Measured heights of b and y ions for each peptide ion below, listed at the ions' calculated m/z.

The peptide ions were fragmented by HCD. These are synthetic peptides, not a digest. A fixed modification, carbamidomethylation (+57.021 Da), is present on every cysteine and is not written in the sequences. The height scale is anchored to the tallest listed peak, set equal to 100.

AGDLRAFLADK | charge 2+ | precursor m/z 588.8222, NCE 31
> 129.066,3 b2+
> 147.113,38 y1+
> 244.093,5 b3+
> 262.140,40 y2+
> 333.177,23 y3+
> 357.177,4 b4+
> 366.195,2 b7++
> 422.737,3 b8++
> 446.261,8 y4+
> 467.279,100 y8++
> 513.278,5 b5+
> 515.769,2 b10++
> 524.793,4 y9++
> 553.304,6 y10++
> 584.315,4 b6+
> 593.329,3 y5+
> 664.366,5 y6+
> 731.383,17 b7+
> 820.468,1 y7+
> 844.468,29 b8+
> 915.505,36 b9+
> 933.552,3 y8+
> 1030.532,48 b10+

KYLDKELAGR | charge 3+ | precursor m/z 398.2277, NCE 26
> 175.119,5 y1+
> 208.634,5 y4++
> 232.140,17 y2+
> 292.166,3 b2+
> 303.178,63 y3+
> 337.203,13 y6++
> 389.211,14 b6++
> 394.717,15 y7++
> 405.250,5 b3+
> 416.262,71 y4+
> 445.753,6 b7++
> 451.259,36 y8++
> 520.277,17 b4+
> 532.790,100 y9++
> 545.304,33 y5+
> 648.372,11 b5+
> 673.399,7 y6+
> 777.414,3 b6+
> 788.426,17 y7+
> 901.510,2 y8+

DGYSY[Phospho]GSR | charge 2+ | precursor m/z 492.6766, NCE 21
> 173.056,6 b2+
> 175.119,4 y1+
> 262.151,13 y2+
> 319.172,16 y3+
> 325.121,9 y5++
> 336.119,22 b3+
> 406.652,52 y6++
> 423.151,6 b4+
> 435.163,8 y7++
> 562.202,27 y4+
> 649.234,100 y5+
> 666.181,1 b5+
> 812.297,8 y6+
> 869.319,1 y7+

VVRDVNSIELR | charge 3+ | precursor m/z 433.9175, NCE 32
> 175.119,27 y1+
> 199.144,3 b2+
> 235.640,7 b4++
> 288.203,51 y2+
> 342.195,2 b6++
> 355.245,3 b3+
> 385.711,3 b7++
> 417.246,100 y3+
> 470.272,27 b4+
> 530.330,23 y4+
> 551.304,14 y9++
> 569.341,23 b5+
> 600.838,20 y10++
> 617.362,27 y5+
> 683.383,24 b6+
> 731.405,7 y6+
> 770.416,24 b7+

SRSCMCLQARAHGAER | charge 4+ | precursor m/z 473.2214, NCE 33
> 175.119,16 y1+
> 244.140,4 b2+
> 246.105,3 b4++
> 285.143,3 y5++
> 304.162,3 y2+
> 311.625,2 b5++
> 331.172,3 b3+
> 332.509,2 y9+++
> 370.204,3 y10+++
> 375.199,3 y3+
> 391.641,5 b6++
> 398.712,3 y7++
> 423.547,2 y11+++
> 432.220,24 y4+
> 434.231,43 y8++
> 491.203,51 b4+
> 498.260,100 y9++
> 554.802,82 y10++
> 569.279,4 y5+
> 622.244,40 b5+
> 625.781,7 b10++
> 634.817,50 y11++
> 640.316,7 y6+
> 661.300,6 b11++
> 700.338,4 y12++
> 729.829,2 b12++
> 782.274,18 b6+
> 895.358,3 b7+

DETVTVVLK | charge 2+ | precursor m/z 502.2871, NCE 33
> 147.113,100 y1+
> 245.077,56 b2+
> 260.197,46 y2+
> 346.124,8 b3+
> 359.265,15 y3+
> 445.193,6 b4+
> 559.381,38 y5+
> 658.450,19 y6+
> 759.497,35 y7+

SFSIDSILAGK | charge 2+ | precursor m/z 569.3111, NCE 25
> 204.134,6 y2+
> 235.108,36 b2+
> 275.171,7 y3+
> 322.140,13 b3+
> 388.255,5 y4+
> 452.261,3 y9++
> 501.340,2 y5+
> 525.795,4 y10++
> 550.251,2 b5+
> 588.372,8 y6+
> 703.398,40 y7+
> 816.483,19 y8+
> 903.515,100 y9+

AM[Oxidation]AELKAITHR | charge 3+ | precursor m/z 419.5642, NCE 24
> 175.119,7 y1+
> 207.116,4 y3++
> 219.080,17 b2+
> 263.658,4 y4++
> 290.117,4 b3+
> 299.177,5 y5++
> 312.178,4 y2+
> 363.224,7 y6++
> 413.226,25 y3+
> 419.159,4 b4+
> 419.767,32 y7++
> 484.288,9 y8++
> 519.806,100 y9++
> 526.310,13 y4+
> 532.244,1 b5+
> 593.324,25 y10++
> 597.347,22 y5+
> 725.442,5 y6+
> 731.376,4 b7+
> 838.526,3 y7+

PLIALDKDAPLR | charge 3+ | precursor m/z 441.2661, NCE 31
> 175.119,32 y1+
> 193.132,9 y3++
> 211.144,100 b2+
> 288.203,4 y2+
> 324.228,30 b3+
> 350.211,17 y6++
> 385.256,47 y3+
> 395.265,19 b4+
> 407.725,14 y7++
> 433.753,6 b8++
> 456.293,72 y4+
> 464.267,30 y8++
> 469.271,3 b9++
> 499.785,85 y9++
> 508.349,5 b5+
> 556.327,80 y10++
> 571.320,75 y5+
> 612.869,37 y11++
> 623.376,6 b6+
> 699.415,17 y6+
> 814.442,27 y7+
> 927.526,13 y8+
> 998.563,18 y9+

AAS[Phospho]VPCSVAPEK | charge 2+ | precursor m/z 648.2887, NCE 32
> 143.081,5 b2+
> 147.113,4 y1+
> 276.155,2 y2+
> 310.080,6 b3+
> 373.208,21 y3+
> 444.218,34 y8++
> 543.314,2 y5+
> 630.346,6 y6+
> 790.376,6 y7+
> 887.429,100 y8+
> 986.498,3 y9+

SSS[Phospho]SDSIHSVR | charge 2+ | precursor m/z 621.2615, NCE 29
> 175.071,15 b2+
> 175.119,20 y1+
> 274.187,10 y2+
> 342.070,3 b3+
> 349.701,14 y6++
> 361.219,57 y3+
> 407.214,7 y7++
> 450.730,38 y8++
> 498.278,80 y4+
> 534.229,18 y9++
> 544.129,6 b5+
> 611.362,21 y5+
> 631.161,2 b6+
> 698.394,50 y6+
> 813.421,26 y7+
> 881.304,9 b8+
> 900.453,100 y8+
> 1067.452,8 y9+

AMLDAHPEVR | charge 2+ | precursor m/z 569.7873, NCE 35
> 175.119,16 y1+
> 203.085,33 b2+
> 274.187,41 y2+
> 316.169,3 b3+
> 319.174,12 y5++
> 354.693,7 y6++
> 403.230,2 y3+
> 412.206,9 y7++
> 431.196,5 b4+
> 468.749,16 y8++
> 500.283,100 y4+
> 502.233,2 b5+
> 534.269,7 y9++
> 637.342,28 y5+
> 639.292,5 b6+
> 708.379,40 y6+
> 823.406,44 y7+
> 865.387,2 b8+
> 936.490,29 y8+
> 1067.530,1 y9+

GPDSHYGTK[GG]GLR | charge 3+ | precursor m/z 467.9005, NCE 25
> 155.081,11 b2+
> 175.119,4 y1+
> 270.108,6 b3+
> 294.185,5 y4++
> 329.135,2 b6++
> 344.709,4 y5++
> 345.224,18 y3+
> 357.646,1 b7++
> 373.219,2 y6++
> 454.751,9 y7++
> 494.199,5 b5+
> 523.281,13 y8++
> 529.239,4 b9++
> 566.797,21 y9++
> 587.362,6 y4+
> 614.291,1 b11++
> 624.310,100 y10++
> 657.263,4 b6+
> 672.836,7 y11++
> 688.410,4 y5+
> 714.284,2 b7+
> 745.432,13 y6+
> 815.332,3 b8+
> 908.495,9 y7+